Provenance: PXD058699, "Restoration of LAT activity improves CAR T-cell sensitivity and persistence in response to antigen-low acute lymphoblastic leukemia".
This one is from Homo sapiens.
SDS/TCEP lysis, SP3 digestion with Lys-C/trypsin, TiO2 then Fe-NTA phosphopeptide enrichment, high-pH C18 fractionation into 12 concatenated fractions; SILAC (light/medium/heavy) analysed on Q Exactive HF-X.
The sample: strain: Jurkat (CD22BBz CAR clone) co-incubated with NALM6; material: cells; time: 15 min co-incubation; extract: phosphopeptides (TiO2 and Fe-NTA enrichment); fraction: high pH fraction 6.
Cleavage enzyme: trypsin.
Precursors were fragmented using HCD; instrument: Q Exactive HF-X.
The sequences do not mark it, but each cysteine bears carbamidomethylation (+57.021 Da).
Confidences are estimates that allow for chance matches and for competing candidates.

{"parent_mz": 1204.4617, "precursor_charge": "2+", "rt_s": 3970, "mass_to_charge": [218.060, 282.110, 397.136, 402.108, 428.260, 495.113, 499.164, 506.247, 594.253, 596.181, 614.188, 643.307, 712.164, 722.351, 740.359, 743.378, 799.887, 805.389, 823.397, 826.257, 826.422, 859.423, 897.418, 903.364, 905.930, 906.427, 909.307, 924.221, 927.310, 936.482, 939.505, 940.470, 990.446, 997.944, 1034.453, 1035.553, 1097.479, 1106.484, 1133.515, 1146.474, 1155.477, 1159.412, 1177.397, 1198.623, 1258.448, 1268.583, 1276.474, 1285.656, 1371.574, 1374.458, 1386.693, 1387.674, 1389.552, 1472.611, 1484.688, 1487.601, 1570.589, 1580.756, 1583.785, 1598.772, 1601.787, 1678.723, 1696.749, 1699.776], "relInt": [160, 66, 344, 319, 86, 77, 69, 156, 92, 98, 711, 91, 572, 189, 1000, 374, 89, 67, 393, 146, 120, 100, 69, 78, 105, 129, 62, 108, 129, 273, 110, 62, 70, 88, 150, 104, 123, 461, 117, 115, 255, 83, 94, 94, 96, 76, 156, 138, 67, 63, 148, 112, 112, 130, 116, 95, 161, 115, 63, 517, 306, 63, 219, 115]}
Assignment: GCDS(ph)PDPDTSYVLT(ph)PHTEEK
Confidence: almost certain, 99%
PTMs: phosphorylation on S4 and phosphorylation on T14
Elemental formula: C94H144N24O44P2S
Calculated mass: 2406.8964 Da
Intensity explained: 63%
Protein match: Myocyte-specific enhancer factor 2A (MEF2A, Q02078)
Organism: Homo sapiens
Order taken from the database: G1-C2, D3-D6, P7-Y11, L13-T14, T17-K20
Annotation: b2 (218.060); b4-H3PO4 (402.108); internal DS(ph)PD (495.113); b5-H3PO4 (499.164); y4 (506.247); internal PHTEE (594.253); b6-H3PO4 (614.188); y5 (643.307); b6 (712.164); y6-H2O (722.351); y6 (740.359); y14-H3PO4^2 (799.887); y7-H3PO4 (823.397); y7-H2O (903.364); y16-H3PO4^2 (905.930); y16-H3PO4^2 M+1 (906.427); b9-H3PO4 (927.310); y8-H3PO4 (936.482); y8 (1034.453); y9-H3PO4 (1035.553); y9 (1133.515); p-H3PO4^2 (1155.477); y10-H3PO4 (1198.623); b12-H3PO4 (1276.474); y11-H3PO4 (1285.656); b12 (1374.458); y12-H3PO4 (1386.693); b13-H3PO4 (1389.552); b14-H3PO4 (1570.589); y14-H3PO4 (1598.772); y14-H2O (1678.723); y14 (1696.749)